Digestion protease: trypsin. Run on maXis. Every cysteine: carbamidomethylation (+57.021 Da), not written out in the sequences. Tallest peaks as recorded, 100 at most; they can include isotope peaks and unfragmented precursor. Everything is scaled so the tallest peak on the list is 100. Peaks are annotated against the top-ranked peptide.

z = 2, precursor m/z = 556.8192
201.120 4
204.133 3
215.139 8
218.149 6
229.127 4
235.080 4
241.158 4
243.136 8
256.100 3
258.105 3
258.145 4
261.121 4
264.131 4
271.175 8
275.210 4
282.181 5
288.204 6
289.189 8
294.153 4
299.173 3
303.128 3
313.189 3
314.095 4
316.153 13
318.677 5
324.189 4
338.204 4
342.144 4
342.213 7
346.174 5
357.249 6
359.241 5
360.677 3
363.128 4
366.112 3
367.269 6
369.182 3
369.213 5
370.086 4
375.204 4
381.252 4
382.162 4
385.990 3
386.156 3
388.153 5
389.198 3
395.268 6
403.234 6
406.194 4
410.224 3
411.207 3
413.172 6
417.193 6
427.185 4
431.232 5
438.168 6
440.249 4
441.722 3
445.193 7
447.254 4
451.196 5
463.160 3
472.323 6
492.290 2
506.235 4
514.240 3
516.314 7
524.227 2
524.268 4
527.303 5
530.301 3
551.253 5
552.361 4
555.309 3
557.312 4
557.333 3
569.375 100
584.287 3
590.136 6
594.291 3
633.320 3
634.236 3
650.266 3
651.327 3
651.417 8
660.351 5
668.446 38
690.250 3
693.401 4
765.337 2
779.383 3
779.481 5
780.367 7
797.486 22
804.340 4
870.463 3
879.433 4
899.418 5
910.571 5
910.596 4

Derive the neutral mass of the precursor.
By the relation M = (m/z − 1.00728) × 2, M is 1111.624 Da.

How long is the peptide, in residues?
Residue count: 10.

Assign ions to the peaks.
[(288.204, "y2"), (359.241, "y3"), (472.323, "y4"), (569.375, "y5"), (668.446, "y6"), (797.486, "y7"), (910.571, "y8"), (316.153, "b3"), (445.193, "b4"), (271.175, "y2-NH3"), (342.213, "y3-NH3"), (552.361, "y5-NH3"), (651.417, "y6-NH3"), (779.481, "y7-H2O"), (427.185, "b4-H2O"), (215.139, "internal-LE-CO"), (243.136, "internal-LE"), (282.181, "internal-PIA"), (381.252, "internal-VPIA"), (395.268, "internal-PIAI")]

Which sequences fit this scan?
SDLEVPIAIR, probability 0.99

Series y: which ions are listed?
y2, y3, y4, y5, y6, y7 and y8.

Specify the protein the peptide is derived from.
Proline--tRNA ligase, cytoplasmic (At3g62120, Q9M1R2), residues 143 to 152; it is shared, with other genes numbering 3.